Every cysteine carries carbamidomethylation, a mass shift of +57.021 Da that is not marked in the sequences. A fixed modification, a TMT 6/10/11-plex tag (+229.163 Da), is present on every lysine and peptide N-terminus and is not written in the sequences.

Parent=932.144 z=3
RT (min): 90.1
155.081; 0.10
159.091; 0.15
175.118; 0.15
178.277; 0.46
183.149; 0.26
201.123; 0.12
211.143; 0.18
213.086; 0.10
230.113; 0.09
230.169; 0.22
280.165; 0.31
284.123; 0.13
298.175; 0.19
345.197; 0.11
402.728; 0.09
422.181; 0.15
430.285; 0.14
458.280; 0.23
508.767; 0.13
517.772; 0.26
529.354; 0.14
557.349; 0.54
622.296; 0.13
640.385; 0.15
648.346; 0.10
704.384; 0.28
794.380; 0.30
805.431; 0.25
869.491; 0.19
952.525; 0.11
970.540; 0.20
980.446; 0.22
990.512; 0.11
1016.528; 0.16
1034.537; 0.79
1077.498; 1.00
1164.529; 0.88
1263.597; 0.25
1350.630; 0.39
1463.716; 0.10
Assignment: DIVM[Oxidation]TQTPLSLSVSPGETASISCR (almost certain)
Molecular formula: C114[13C]4H201N30[15N]O42S2
Matched intensity: 85%
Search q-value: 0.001
Observed mass: 2793.410 Da
Fragment annotation:
ion	m/z
internal PG	155.081
y(1)	175.118
internal PL-CO	183.149
internal LS	201.123
internal PL	211.143
internal TQ	230.113
whole tag	230.169
internal PLS-H2O	280.165
internal PGE	284.123
internal PLS	298.175
b(1)	345.197
y(3)	422.181
a(2)	430.285
b(2)	458.280
a(3)	529.354
b(3)	557.349
y(5)	622.296
b(4)-CH4SO	640.385
b(4)	704.384
y(7)	794.380
b(5)	805.431
b(6)-CH4SO	869.491
b(7)-CH4SO	970.540
y(9)	980.446
b(7)-H2O	1016.528
b(7)	1034.537
y(10)	1077.498
y(11)	1164.529
y(12)	1263.597
y(13)	1350.630
y(14)	1463.716

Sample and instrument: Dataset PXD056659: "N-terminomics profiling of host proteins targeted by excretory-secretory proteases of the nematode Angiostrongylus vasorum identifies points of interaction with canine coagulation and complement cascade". Organisms in this study: Canis lupus familiaris and Angiostrongylus vasorum. Experimental condition: material: plasma (citrate); health: healthy; tmt channels: Angiostrongylus vasorum ESP-treated and PBS control, 5 dogs each; extract: post-polymer N-terminal peptides (TAILS). Cleavage enzyme: trypsin. MS2 spectra: HCD, acquired on Orbitrap Fusion Lumos.